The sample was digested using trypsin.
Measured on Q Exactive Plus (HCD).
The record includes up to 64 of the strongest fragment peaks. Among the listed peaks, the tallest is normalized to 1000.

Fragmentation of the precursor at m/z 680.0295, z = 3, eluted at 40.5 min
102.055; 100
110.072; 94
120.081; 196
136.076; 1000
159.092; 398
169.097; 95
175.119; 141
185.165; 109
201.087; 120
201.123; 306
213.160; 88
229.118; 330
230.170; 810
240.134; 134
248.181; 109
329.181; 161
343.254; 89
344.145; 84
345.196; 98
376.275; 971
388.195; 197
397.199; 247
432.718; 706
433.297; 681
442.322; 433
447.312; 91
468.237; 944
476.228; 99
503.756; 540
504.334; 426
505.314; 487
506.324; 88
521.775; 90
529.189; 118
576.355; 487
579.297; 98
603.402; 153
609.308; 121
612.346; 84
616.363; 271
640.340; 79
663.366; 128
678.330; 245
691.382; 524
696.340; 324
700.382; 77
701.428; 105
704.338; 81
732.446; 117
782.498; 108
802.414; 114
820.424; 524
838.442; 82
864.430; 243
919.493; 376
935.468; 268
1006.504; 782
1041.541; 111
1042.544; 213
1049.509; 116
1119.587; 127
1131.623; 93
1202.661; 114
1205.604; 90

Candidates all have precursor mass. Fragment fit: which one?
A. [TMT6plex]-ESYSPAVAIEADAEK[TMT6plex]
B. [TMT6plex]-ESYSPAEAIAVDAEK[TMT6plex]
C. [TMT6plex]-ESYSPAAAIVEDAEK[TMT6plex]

C fits best. b and y ions that find a matching peak: 7 for A, 7 for B and 12 for C.

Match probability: 99%
Fragment assignments: 102.055 (imm. E), 136.076 (imm. Y), 230.170 (whole tag), 240.134 (internal PAA), 344.145 (internal VED), 376.275 (y1), 505.314 (y2), 576.355 (y3), 609.308 (b3), 663.366 (y11-NH3++), 678.330 (b4-H2O), 691.382 (y4), 696.340 (b4), 802.414 (y5-H2O), 820.424 (y5), 864.430 (b6), 919.493 (y6), 935.468 (b7), 1006.504 (b8), 1119.587 (b9)